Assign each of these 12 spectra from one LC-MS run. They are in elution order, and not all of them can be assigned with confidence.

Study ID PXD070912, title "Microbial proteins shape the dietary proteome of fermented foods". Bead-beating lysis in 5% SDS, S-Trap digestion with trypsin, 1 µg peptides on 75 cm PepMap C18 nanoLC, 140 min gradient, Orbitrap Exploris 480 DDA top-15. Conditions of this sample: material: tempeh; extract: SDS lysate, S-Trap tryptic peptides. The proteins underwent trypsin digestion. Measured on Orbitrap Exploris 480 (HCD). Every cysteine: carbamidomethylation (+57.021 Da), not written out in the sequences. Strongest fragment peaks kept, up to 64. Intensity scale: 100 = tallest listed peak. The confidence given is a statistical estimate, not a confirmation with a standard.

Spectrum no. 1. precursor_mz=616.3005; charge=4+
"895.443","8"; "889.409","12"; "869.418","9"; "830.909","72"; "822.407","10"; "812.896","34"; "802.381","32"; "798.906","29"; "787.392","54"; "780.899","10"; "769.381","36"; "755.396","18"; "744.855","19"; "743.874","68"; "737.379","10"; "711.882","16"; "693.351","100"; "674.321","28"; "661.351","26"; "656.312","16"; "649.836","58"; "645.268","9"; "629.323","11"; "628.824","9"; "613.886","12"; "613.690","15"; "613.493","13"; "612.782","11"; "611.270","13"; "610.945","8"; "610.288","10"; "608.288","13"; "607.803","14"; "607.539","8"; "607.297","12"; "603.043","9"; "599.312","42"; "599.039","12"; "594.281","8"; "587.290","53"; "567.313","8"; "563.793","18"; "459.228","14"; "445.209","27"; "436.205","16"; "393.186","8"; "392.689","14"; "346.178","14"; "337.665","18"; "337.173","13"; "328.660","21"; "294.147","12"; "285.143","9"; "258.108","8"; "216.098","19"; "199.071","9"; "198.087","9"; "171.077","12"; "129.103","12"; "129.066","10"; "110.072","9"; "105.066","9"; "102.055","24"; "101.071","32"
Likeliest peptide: ARGSSQSQSSTSTATRPGPAGM[+15.9949]APR (0.90)
Mass error: +0.0 ppm
Intensity explained: 65%
Bonds covered: 10 of 24
What each peak is: 693.351 y14++, 830.909 y17++, 743.874 y15++, 649.836 y13++, 787.392 y16++, 587.290 b6, 599.312 y12++, 101.071 immonium Q, 802.381 b8, 798.906 y17-CH4SO++, 674.321 b7, 445.209 b9++, 661.351 y14-CH4SO++, 328.660 b7-H2O++, 216.098 internal SQ, 755.396 y16-CH4SO++, 337.665 b7++, 563.793 y11++, 656.312 b7-H2O, 436.205 b9-H2O++, 392.689 b8-H2O++, 459.228 b5, 889.409 b9, 294.147 b6++, 129.066 internal AG, 285.143 b6-H2O++, 198.087 internal SQ-H2O, 567.313 y12-CH4SO++

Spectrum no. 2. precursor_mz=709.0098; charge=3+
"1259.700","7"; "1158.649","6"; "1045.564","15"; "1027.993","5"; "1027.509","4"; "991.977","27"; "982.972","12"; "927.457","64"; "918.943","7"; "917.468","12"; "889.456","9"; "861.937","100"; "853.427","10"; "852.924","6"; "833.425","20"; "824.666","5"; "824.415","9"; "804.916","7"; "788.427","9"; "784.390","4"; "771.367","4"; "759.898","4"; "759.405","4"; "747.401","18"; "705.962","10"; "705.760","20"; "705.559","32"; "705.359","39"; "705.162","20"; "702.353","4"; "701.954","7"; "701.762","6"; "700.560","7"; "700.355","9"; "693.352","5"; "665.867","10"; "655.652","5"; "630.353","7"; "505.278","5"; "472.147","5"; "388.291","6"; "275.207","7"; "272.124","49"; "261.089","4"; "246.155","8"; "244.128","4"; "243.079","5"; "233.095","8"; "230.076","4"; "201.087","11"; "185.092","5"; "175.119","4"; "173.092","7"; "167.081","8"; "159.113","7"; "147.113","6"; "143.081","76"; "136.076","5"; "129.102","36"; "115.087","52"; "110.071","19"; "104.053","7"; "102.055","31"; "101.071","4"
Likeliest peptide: AAEMGGDYATIKEGNNDLKK (0.99)
Mass error: -3.8 ppm
Intensity explained: 71%
Bonds covered: 15 of 19
What each peak is: 861.937 y16++, 143.081 b2, 927.457 y17++, 115.087 a2, 272.124 b3, 129.102 y1-H2O, 102.055 immonium E, 991.977 y18++, 833.425 y15++, 747.401 y13++, 1045.564 y9, 982.972 y18-H2O++, 917.468 y8, 201.087 internal AE, 853.427 y16-NH3++, 665.867 y12++, 824.415 y15-H2O++, 788.427 y7, 233.095 internal EM-CO, 804.916 y14++, 173.092 internal AT, 1259.700 y11, 104.053 immonium M, 918.943 y17-NH3++, 630.353 y11++, 275.207 y2, 388.291 y3, 147.113 y1, 852.924 y16-H2O++, 1158.649 y10, 136.076 immonium Y, 243.079 internal EM-H2O, 244.128 a3, 261.089 internal EM, 230.076 internal ND

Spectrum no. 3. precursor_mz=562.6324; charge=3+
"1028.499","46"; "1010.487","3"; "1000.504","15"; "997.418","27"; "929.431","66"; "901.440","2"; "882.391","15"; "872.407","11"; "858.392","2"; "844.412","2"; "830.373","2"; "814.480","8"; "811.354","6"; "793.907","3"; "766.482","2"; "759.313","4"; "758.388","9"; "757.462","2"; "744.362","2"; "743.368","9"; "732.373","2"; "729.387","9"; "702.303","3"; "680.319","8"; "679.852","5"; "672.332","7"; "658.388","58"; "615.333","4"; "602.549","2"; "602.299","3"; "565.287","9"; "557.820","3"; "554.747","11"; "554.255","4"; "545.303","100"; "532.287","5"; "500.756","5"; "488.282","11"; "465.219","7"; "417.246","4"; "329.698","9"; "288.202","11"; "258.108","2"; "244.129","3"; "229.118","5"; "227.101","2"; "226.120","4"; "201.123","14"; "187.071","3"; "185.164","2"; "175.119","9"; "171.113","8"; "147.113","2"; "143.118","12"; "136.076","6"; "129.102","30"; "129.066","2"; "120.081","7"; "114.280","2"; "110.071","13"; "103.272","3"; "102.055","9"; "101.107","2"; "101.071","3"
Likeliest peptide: AVTREDAEGVIGAELR (0.99)
Mass error: +0.6 ppm
Intensity explained: 67%
Bonds covered: 11 of 15
What each peak is: 545.303 y5, 929.431 b9, 658.388 y6, 1028.499 b10, 1000.504 a10, 201.123 internal VT, 143.118 a2, 288.202 y2, 488.282 y4, 872.407 b8, 743.368 b7, 102.055 immonium E, 175.119 y1, 329.698 y6++, 758.388 y14++, 171.113 b2, 814.480 y8, 465.219 b9++, 672.332 b6, 417.246 y3, 101.071 internal GA-CO, 1010.487 b10-H2O, 187.071 internal DA, 757.462 y7, 258.108 internal AEG, 901.440 a9, 129.066 internal GA, 844.412 a8

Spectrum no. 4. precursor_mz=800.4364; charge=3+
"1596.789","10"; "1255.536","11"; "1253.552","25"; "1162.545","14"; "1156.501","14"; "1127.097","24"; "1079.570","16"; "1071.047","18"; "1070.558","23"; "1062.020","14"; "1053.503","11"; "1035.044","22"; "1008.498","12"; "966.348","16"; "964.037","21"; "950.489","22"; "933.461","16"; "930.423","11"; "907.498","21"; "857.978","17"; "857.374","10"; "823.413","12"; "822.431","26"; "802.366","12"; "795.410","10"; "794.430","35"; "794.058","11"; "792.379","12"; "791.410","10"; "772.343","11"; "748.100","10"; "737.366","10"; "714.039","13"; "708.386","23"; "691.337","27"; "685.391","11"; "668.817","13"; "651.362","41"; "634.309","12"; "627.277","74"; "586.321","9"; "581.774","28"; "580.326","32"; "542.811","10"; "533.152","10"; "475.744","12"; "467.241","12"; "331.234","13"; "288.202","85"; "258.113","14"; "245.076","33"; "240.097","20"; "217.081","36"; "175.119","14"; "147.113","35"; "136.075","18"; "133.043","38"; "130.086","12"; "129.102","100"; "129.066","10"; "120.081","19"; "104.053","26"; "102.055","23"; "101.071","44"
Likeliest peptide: GTGEKLVIKMEESRPGAVADALK (0.90)
Mass error: -0.7 ppm
Intensity explained: 30%
Bonds covered: 8 of 22
What each peak is: 129.102 y1-H2O, 794.430 precursor-H2O+++, 147.113 y1, 104.053 immonium M, 1127.097 b22++, 102.055 immonium E, 1070.558 b21++, 1035.044 b20++, 907.498 y17++, 964.037 y18++, 857.978 y16++, 331.234 y3, 130.086 y1-NH3, 685.391 b7, 737.366 y14++, 542.811 y11++, 586.321 b6

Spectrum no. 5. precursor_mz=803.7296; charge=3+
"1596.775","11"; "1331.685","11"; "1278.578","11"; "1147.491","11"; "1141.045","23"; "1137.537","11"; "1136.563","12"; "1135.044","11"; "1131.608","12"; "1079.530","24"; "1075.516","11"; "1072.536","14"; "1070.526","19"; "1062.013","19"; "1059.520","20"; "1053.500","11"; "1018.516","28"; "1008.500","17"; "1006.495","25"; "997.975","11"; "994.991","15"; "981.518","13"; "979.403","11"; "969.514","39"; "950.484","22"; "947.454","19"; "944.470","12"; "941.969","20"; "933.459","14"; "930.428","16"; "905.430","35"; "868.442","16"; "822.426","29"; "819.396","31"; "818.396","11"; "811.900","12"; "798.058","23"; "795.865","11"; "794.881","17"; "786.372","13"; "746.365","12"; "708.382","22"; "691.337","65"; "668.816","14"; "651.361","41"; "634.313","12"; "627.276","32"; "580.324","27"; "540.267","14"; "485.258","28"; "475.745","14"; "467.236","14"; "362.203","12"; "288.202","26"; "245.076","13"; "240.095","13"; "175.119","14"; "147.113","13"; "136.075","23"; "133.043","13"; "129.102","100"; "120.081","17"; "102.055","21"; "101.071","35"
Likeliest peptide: KYEAEDQDVSLLLSEQEREK (0.90)
Mass error: -1.6 ppm
Intensity explained: 32%
Bonds covered: 9 of 19
What each peak is: 129.102 y1-H2O, 101.071 immonium Q, 905.430 y7, 1018.516 y8, 1141.045 y19++, 798.058 precursor-NH3+++, 136.075 immonium Y, 950.484 y16-H2O++, 102.055 immonium E, 1059.520 y18++, 994.991 y17++, 147.113 y1, 1131.608 y9, 979.403 b8, 1278.578 b11, 818.396 y6, 1147.491 b10-H2O

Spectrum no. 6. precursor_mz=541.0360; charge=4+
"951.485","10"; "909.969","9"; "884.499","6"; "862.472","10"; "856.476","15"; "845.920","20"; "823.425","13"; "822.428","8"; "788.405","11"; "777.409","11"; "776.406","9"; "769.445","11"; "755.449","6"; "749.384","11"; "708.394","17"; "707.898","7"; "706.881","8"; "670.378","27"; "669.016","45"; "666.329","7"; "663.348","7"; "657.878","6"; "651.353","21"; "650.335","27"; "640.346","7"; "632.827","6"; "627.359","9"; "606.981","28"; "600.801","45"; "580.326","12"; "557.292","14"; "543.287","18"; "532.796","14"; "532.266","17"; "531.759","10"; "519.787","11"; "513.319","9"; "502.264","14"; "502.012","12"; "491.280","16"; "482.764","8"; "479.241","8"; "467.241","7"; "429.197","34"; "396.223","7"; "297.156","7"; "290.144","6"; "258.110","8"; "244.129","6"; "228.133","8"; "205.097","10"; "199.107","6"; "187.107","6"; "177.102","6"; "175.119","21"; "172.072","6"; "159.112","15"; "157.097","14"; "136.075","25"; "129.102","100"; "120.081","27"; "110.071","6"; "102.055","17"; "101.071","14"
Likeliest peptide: GVSVKDYLVDKLRPGDEDR (0.99)
Mass error: -1.2 ppm
Intensity explained: 51%
Bonds covered: 12 of 18
What each peak is: 129.102 a2, 600.801 y10++, 669.016 y17+++, 606.981 y15+++, 650.335 y11++, 136.075 immonium Y, 175.119 y1, 845.920 y14++, 543.287 y9++, 102.055 immonium E, 159.112 internal VS-CO, 502.264 y17++++ isotope, 157.097 b2, 502.012 y17++++, 749.384 b7, 788.405 y13++, 862.472 b8, 909.969 y15++, 479.241 y8++, 706.881 y12++, 290.144 y2, 187.107 internal VS, 244.129 b3

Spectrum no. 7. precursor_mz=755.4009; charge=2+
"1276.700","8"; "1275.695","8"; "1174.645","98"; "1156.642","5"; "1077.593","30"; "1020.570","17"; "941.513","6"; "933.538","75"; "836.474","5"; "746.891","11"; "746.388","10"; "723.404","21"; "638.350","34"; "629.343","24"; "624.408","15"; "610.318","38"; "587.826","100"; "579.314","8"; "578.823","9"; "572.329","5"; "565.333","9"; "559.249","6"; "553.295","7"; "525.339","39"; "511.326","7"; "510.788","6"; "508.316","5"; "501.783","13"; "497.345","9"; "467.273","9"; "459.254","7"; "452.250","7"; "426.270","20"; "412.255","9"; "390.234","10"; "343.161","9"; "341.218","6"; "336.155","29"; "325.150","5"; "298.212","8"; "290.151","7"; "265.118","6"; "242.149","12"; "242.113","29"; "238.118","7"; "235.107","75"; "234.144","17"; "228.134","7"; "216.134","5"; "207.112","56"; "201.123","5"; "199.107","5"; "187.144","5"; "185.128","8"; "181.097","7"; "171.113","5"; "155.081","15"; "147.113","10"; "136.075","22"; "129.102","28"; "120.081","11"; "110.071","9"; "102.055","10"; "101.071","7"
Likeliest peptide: AYTPGSPLIGYGVSK (0.99)
Mass error: -0.2 ppm
Intensity explained: 79%
Bonds covered: 11 of 14
What each peak is: 587.826 y12++, 1174.645 y12, 235.107 b2, 933.538 y9, 207.112 a2, 610.318 y6, 638.350 y13++, 1077.593 y11, 336.155 b3, 242.113 internal PGS, 129.102 y1-H2O, 629.343 y13-H2O++, 136.075 immonium Y, 723.404 y7, 1020.570 y10, 234.144 y2, 155.081 internal PG, 501.783 y10-H2O++, 746.891 precursor-NH3++, 390.234 y4, 746.388 precursor-H2O++, 147.113 y1, 565.333 internal PGSPLI, 467.273 y9++, 343.161 internal TPGS, 578.823 y12-H2O++, 1276.700 y13 isotope, 1275.695 y13, 579.314 y12-NH3++, 553.295 y5, 452.250 internal PGSPL, 181.097 internal TP-H2O, 510.788 y10++, 265.118 internal YT, 559.249 b6-H2O, 216.134 y2-H2O, 171.113 internal IG, 1156.642 y12-H2O, 199.107 internal TP

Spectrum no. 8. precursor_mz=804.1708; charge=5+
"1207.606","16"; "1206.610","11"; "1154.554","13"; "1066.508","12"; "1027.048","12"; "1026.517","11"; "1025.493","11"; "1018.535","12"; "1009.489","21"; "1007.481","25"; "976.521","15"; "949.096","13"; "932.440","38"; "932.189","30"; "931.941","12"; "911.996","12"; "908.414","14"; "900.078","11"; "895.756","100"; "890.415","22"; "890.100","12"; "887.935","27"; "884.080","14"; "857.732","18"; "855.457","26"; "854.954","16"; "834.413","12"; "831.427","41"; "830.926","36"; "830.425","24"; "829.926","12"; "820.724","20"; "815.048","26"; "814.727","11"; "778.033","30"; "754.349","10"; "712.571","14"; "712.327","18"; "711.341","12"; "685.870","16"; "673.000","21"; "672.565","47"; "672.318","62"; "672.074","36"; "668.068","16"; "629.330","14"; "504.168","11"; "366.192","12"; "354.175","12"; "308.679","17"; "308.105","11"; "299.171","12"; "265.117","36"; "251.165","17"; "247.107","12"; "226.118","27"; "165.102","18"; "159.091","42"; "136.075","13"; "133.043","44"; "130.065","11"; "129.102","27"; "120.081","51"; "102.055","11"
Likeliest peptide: EYNDYKLVFCPQQAEDNKCEDIGIQIDDDGIRR (0.90)
Mass error: -3.5 ppm
Intensity explained: 42%
Bonds covered: 14 of 32
What each peak is: 895.756 y23+++, 120.081 immonium F, 133.043 immonium C(cam), 265.117 a2, 778.033 y20+++, 887.935 y15++, 1007.481 b8-H2O, 673.000 y17+++, 820.724 y21+++, 251.165 y4++, 308.679 y5++, 685.870 y12++, 908.414 b7-H2O, 629.330 y11++, 136.075 immonium Y, 1154.554 b9-H2O, 949.096 y24+++, 299.171 internal GIQ, 366.192 y6++, 1066.508 y18++, 711.341 y18+++, 354.175 internal PQQ, 1025.493 b8, 102.055 a1, 504.168 b4-H2O, 754.349 y19+++

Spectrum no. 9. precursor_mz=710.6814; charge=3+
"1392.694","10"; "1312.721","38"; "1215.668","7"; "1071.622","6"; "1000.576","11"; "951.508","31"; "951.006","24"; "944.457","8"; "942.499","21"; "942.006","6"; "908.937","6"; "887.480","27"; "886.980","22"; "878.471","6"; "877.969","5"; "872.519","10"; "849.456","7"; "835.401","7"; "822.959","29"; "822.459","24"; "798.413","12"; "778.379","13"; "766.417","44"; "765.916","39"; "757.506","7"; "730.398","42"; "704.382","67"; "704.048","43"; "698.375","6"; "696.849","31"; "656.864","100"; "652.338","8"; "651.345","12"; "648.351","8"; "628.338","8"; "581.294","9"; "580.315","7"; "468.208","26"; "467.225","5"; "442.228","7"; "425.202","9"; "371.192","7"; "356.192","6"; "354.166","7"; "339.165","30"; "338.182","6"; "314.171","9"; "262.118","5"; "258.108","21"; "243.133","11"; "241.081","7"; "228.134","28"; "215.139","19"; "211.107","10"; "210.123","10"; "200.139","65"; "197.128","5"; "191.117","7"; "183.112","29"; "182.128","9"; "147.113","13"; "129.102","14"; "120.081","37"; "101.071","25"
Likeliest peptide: ELAFNYPSEMVNGVFERK (0.90)
Mass error: -1.3 ppm
Intensity explained: 16%
Bonds covered: 7 of 17
What each peak is: 120.081 immonium F, 696.849 y12++, 215.139 a2, 129.102 y1-H2O, 778.379 y13++, 147.113 y1, 243.133 b2, 1392.694 y12, 314.171 b3, 944.457 y16++, 835.401 b7, 849.456 y7, 908.937 y15++

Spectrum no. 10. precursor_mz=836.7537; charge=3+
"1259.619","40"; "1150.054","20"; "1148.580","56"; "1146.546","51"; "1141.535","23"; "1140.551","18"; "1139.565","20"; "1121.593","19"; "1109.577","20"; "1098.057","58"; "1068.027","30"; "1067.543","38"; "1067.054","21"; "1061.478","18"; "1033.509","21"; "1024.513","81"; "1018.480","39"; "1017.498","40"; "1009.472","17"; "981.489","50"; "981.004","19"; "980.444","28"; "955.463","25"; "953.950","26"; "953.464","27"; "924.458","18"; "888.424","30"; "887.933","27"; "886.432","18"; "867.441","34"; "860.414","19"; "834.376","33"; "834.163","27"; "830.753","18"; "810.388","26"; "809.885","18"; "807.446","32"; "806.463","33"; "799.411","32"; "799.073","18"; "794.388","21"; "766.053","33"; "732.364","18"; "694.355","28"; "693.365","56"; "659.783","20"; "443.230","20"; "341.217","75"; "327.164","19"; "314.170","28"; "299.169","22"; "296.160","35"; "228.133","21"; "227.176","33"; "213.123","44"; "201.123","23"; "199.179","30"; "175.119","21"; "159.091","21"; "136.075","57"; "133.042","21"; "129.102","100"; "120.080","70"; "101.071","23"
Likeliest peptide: [+42.0106]-AVTFSNLHTESGLKSLDDFLSGK (0.90)
Mass error: -6.0 ppm
Intensity explained: 36%
Bonds covered: 8 of 22
What each peak is: 129.102 y1-H2O, 1024.513 y19++, 120.080 immonium F, 1098.057 y20++, 1148.580 y21++, 981.489 y9, 213.123 b2, 296.160 b3-H2O, 867.441 y16++, 766.053 y21+++, 799.411 b15-NH3++, 314.170 b3, 443.230 b4-H2O, 1139.565 y21-H2O++, 1109.577 y10, 981.004 y18++, 799.073 y22+++, 830.753 precursor-H2O+++

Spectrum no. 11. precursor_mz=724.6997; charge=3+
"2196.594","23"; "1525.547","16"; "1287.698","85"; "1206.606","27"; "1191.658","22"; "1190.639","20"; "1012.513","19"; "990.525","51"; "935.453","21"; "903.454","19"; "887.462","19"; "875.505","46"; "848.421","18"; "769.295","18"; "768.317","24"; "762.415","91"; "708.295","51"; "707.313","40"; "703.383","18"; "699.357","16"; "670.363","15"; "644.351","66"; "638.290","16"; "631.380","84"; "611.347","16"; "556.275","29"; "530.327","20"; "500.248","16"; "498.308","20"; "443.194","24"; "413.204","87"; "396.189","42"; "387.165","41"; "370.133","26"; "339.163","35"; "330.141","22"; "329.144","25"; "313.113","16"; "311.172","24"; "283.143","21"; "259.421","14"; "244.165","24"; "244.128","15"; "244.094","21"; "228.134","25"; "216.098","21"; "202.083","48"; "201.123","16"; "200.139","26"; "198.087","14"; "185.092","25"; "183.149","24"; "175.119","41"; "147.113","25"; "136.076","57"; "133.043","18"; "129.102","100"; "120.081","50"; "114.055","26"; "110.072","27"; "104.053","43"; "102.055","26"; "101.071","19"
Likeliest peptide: [+42.0106]-ANTNLDDVPSLDLMTELLR (0.99)
Mass error: -0.3 ppm
Intensity explained: 42%
Bonds covered: 12 of 18
What each peak is: 762.415 y6, 413.204 internal PSLD, 1287.698 y11, 631.380 y5, 644.351 y11++, 990.525 y8, 875.505 y7, 104.053 immonium M, 175.119 y1, 556.275 b5, 114.055 b1, 102.055 immonium E, 329.144 b3, 443.194 b4, 768.317 b7-H2O, 330.141 internal NTN, 1190.639 y10, 530.327 y4, 769.295 b7-NH3

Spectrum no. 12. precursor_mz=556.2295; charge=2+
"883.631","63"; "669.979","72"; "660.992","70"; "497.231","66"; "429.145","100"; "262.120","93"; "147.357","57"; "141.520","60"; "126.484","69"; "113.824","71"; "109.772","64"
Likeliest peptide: NFCDENGQK (0.60)
What each peak is: 262.120 b2